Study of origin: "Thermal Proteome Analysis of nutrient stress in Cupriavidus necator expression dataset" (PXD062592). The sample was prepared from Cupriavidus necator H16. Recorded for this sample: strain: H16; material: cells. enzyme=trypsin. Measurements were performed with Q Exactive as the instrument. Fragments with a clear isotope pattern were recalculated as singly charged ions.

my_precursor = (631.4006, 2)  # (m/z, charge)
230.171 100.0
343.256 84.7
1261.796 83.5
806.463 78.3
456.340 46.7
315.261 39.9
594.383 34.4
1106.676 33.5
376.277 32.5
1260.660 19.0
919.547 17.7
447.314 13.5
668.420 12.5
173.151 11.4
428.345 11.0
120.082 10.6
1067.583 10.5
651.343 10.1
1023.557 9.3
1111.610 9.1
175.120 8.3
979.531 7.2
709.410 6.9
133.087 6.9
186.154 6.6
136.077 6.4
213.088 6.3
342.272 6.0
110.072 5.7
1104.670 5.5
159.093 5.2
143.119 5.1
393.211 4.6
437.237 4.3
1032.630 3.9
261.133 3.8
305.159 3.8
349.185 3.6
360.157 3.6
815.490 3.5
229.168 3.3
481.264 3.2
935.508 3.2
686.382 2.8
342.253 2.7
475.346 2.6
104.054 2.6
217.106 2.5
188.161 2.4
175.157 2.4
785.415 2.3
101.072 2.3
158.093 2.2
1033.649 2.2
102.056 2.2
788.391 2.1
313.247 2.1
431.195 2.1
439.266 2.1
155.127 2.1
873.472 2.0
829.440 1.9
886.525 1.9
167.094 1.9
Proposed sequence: (+229.16)-LIPDFAK(+229.16)
Posterior probability: 0.90
Alternatives: (+229.16)-IIPDFAK(+229.16) - 0.05
The I/L forms fit the peaks equally well.
Molecular formula: C55[13C]8H102N10[15N]2O14
Monoisotopic mass: 1260.7848 Da
Error: +1.5 ppm
Share of listed intensity explained: 71%
Observed mass: 1260.787 Da
Labelled peaks under the best match: 120.082 (F immonium), 213.088 (internal-PD), 230.171 (cleaved tag), 315.261 (a1), 343.256 (b1), 360.157 (internal-PDF), 376.277 (y1), 428.345 (a2), 431.195 (internal-PDFA), 447.314 (y2), 456.340 (b2), 594.383 (y3), 668.420 (b4), 709.410 (y4), 806.463 (y5), 815.490 (b5), 886.525 (b6), 919.547 (y6), 1261.796 (prec)